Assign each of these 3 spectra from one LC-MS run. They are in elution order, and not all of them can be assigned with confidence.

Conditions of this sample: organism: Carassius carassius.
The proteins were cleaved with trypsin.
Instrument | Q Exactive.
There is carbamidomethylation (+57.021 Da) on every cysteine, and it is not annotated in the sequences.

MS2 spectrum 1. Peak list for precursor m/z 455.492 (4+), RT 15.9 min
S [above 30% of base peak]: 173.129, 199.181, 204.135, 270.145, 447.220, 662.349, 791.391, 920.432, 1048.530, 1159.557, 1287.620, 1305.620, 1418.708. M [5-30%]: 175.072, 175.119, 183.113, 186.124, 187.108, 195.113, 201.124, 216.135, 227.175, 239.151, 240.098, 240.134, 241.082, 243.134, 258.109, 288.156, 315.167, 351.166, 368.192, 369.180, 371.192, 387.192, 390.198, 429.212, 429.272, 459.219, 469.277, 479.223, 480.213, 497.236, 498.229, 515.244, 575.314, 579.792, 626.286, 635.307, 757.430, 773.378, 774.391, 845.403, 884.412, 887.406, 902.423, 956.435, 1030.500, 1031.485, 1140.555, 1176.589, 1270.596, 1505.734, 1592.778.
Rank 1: IISSIEQKEESKGGEGK
Assignment confidence: 99%
Mods: none
Monoisotopic mass: 1817.9371 Da
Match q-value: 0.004
Observed mass: 1817.939 Da
Assigned peaks: IS-CO internal (173.129); SS internal (175.072); IS-H2O internal (183.113); y2-H2O (186.124); y2-NH3 (187.108); a2 (199.181); IS internal (201.124); y2 (204.135); SK internal (216.135); b2 (227.175); EQ-H2O internal (240.098); IE internal (243.134); EQ internal (258.109); ISS-H2O internal (270.145); ISS internal (288.156); y3-H2O (315.167); IEQ internal (371.192); y8-H2O(2+) (387.192); y4 (390.198); y5-H2O (429.212); y5 (447.220); EQKE internal (515.244); y6 (575.314); y11-H2O(2+) (579.792); y7 (662.349); y8-H2O (773.378); y8 (791.391); y9-H2O (902.423); y9 (920.432); y10 (1048.530); y11-NH3 (1159.557); y11 (1176.589); y12-H2O (1287.620); y12 (1305.620); y13 (1418.708); y14 (1505.734); y15 (1592.778)

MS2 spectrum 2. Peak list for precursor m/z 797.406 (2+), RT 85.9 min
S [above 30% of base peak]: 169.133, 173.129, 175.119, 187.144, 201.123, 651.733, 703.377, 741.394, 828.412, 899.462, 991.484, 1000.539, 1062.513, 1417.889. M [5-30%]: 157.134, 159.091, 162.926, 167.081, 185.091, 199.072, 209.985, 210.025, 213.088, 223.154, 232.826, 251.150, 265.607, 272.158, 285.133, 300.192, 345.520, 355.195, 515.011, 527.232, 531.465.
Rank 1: SLVMTAYSPLGSPDR
Assignment confidence: 85%
Other candidates: something unlisted (prob. 15%)
Mods: none
Monoisotopic mass: 1592.7868 Da
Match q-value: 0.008
Observed mass: 1592.797 Da
Assigned peaks: SP-H2O internal (167.081); a2 (173.129); y1 (175.119); SP internal (185.091); b2 (201.123); PD internal (213.088); b3 (300.192); SPLG internal (355.195); y7 (741.394); y9 (991.484); y10 (1062.513)

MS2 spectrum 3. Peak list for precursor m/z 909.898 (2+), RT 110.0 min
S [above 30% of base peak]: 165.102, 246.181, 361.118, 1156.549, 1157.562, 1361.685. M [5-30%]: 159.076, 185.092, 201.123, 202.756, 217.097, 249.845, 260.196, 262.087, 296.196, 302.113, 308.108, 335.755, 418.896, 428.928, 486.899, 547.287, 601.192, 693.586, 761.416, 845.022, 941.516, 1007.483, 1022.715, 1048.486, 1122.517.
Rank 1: FCTTGMDGGMTIWDVK
Assignment confidence: 80%
Other candidates: something unlisted (prob. 20%)
Observed mass: 1817.781 Da
Assigned peaks: y2 (246.181); b2 (308.108); y4 (547.287); y6 (761.416)